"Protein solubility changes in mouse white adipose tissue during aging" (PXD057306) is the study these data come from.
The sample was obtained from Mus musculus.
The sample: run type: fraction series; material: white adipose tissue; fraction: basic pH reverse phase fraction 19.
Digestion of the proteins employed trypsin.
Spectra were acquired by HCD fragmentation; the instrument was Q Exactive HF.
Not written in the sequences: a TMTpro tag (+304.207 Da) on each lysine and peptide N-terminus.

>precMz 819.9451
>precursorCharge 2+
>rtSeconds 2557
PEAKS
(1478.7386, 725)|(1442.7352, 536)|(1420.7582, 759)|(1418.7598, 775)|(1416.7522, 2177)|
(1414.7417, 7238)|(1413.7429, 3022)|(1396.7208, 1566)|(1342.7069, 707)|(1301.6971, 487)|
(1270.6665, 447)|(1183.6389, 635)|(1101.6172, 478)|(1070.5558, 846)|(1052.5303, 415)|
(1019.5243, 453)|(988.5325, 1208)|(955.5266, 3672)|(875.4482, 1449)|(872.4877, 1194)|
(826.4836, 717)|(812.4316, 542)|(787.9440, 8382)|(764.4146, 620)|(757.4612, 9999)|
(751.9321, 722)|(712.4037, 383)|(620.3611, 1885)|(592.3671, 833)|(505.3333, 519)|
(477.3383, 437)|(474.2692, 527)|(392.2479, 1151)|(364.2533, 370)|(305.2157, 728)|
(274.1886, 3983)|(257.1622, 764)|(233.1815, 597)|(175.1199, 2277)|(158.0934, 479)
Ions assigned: 757.4612 (y7+), 787.9440 (prec-CH4SO++), 274.1886 (y2+), 955.5266 (y9-CH4SO+), 175.1199 (y1+), 620.3611 (b3+), 875.4482 (b6-CH4SO+), 988.5325 (b7-CH4SO+), 872.4877 (y8+), 392.2479 (b1+), 1070.5558 (y10-CH4SO+), 592.3671 (a3+), 257.1622 (y2-NH3+), 305.2157 (cleaved tag), 1183.6389 (y11-CH4SO+), 474.2692 (y4+), 505.3333 (b2+), 1301.6971 (b10-CH4SO+), 158.0934 (y1-NH3+), 1101.6172 (b8-CH4SO+), 1019.5243 (y9+), 477.3383 (a2+), 1052.5303 (b7+), 364.2533 (a1+)
Call: SLDM(ox)DGIIAEVR (prob. 99%)
Elemental formula: C63[13C]7H120N16[15N]2O24S
Theoretical neutral mass: 1637.8619 Da
Bond coverage: 9 of 11
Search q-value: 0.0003
Taxon: Mus musculus
Measured neutral mass: 1637.876 Da